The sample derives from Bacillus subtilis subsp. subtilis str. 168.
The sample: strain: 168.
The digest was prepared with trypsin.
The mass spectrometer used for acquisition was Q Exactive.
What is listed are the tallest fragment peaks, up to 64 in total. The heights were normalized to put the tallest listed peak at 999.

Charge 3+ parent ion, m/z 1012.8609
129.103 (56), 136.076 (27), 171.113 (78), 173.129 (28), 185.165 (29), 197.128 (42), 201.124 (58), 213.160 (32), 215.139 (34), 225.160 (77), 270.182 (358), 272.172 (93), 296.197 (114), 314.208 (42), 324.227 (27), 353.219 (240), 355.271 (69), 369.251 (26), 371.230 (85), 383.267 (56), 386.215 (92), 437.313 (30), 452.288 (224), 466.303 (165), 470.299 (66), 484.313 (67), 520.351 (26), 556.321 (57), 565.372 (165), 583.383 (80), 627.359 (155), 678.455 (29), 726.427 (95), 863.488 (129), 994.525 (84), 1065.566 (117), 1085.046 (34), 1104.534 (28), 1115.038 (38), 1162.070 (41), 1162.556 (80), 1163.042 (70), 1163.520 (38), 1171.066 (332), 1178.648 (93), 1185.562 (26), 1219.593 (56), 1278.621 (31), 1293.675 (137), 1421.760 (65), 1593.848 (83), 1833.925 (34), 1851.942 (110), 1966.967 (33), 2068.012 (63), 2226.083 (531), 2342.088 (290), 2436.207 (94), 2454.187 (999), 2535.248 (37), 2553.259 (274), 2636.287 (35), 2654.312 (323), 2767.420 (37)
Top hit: IGVLTVLN(deam)GTTDEETAKDIAMHVAAVNPR
Assignment confidence: near certain
Mods: deamidation on N8; Elemental formula: C130H218N36O45S; Calculated mass: 3035.5598 Da; Cleavages seen: 22 of 28; Protein: Elongation factor Ts (tsf, P80700); Observed mass: 3035.561 Da; Residues whose order the peaks leave open: I1-G2, G9-T10, T15-A16, A25-V26, P28-R29
What each peak is: 272.172: y2, 386.215: y3, 556.321: y5, 627.359: y6, 726.427: y7, 863.488: y8, 994.525: y9, 1065.566: y10, 1178.648: y11, 1293.675: y12, 1421.760: y13, 1593.848: y15, 1851.942: y17, 1966.967: y18, 2068.012: y19, 2226.083: y21, 1171.066: y22^2, 2454.187: y23, 2553.259: y24, 2654.312: y25, 2767.420: y26, 171.113: b2, 270.182: b3, 383.267: b4, 484.313: b5, 583.383: b6, 1833.925: y17-H2O, 1104.534: y21-H2O^2, 1162.556: y22-NH3^2, 2436.207: y23-H2O, 2636.287: y25-H2O, 466.303: b5-H2O, 565.372: b6-H2O, 678.455: b7-H2O, 2535.248: b25-NH3, 355.271: a4, 173.129: TV-CO internal, 185.165: VL-CO internal, 197.128: LT-H2O internal, 201.124: TV internal, 213.160: VL internal, 215.139: LT internal, 296.197: VLT-H2O internal, 314.208: VLT internal, 371.230: GVLT internal